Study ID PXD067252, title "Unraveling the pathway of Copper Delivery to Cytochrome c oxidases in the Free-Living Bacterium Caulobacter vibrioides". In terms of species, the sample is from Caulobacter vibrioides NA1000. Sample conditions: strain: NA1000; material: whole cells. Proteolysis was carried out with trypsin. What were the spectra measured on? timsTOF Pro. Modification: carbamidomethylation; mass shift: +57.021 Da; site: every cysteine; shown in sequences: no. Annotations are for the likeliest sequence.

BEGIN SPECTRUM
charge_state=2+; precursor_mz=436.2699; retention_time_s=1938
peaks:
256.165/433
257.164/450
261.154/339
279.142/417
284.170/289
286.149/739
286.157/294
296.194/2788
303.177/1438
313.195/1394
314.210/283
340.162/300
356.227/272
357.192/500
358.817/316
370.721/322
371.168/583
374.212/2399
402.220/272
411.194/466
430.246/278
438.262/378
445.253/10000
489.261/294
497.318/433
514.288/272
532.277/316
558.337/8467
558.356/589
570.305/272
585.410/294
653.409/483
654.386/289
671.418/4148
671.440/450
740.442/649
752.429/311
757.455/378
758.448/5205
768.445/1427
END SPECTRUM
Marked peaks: {"303.177": "y3", "374.212": "y4", "445.253": "y5", "558.337": "y6", "671.418": "y7", "758.448": "y8", "314.210": "b3", "286.149": "y3-NH3", "357.192": "y4-NH3", "654.386": "y7-NH3", "740.442": "y8-H2O", "370.721": "y8-H2O^2+", "296.194": "b3-H2O", "256.165": "int IAA"}
Plausible peptides:
  LSLIAAAGR - 0.99
PTMs: none; Monoisotopic mass: 870.5287 Da; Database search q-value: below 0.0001; Organism: Caulobacter vibrioides